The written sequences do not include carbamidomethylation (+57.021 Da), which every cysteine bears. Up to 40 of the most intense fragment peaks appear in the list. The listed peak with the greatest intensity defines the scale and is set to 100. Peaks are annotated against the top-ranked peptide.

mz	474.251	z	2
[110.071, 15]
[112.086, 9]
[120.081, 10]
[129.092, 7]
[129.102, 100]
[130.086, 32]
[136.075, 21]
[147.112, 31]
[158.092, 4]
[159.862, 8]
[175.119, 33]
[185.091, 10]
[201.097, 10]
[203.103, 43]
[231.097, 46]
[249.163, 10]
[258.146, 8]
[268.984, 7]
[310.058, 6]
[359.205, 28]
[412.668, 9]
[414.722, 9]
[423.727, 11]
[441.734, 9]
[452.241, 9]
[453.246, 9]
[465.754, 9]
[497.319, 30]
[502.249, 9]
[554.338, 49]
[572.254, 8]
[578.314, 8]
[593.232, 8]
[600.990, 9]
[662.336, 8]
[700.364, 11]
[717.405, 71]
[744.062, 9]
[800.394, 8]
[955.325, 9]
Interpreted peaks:
  147.112 y1
  497.319 y4
  249.163 y4++
  554.338 y5
  717.405 y6
  359.205 y6++
  423.727 y7++
  231.097 b2
  129.102 y1-H2O
  130.086 y1-NH3
  414.722 y7-H2O++
  203.103 a2
  112.086 R-NH3 immonium
  136.075 Y immonium
Best match: TEYGPPRK (0.99)
Modified residues: none | Formula: C42H66N12O13 | Calculated mass: 946.4872 Da | Intensity explained: 66% | Cleavages seen: 5 of 7 | Neutral mass: 946.487 Da

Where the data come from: Recorded for this sample: run type: standard. Fragmentation: HCD. Material: synthetic peptides.